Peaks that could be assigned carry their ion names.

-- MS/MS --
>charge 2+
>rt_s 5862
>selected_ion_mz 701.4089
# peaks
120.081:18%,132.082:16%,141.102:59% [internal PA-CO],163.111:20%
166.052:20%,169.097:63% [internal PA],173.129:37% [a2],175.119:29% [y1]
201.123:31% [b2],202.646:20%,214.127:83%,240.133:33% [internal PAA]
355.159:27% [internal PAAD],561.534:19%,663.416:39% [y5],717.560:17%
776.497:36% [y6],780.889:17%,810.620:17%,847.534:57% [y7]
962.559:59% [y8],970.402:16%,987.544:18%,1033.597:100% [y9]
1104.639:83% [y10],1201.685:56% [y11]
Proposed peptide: VTPAADALYVLLR
Conf.: 99%
PTMs: none | Formula: C65H108N16O18 | Calculated mass: 1400.8028 Da | Precursor error: +0.4 ppm | Backbone bonds with an ion: 8 of 12 | Taxon: Mus musculus | Observed mass: 1400.803 Da | Specificity: one end was not made by the enzyme | Order not fixed by the main ion series: V1-T2, Y9-L12

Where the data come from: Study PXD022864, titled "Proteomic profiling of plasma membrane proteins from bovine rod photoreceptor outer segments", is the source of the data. The study's record names Bos taurus and Mus musculus. The digest was prepared with trypsin. Setup: Q Exactive HF, HCD.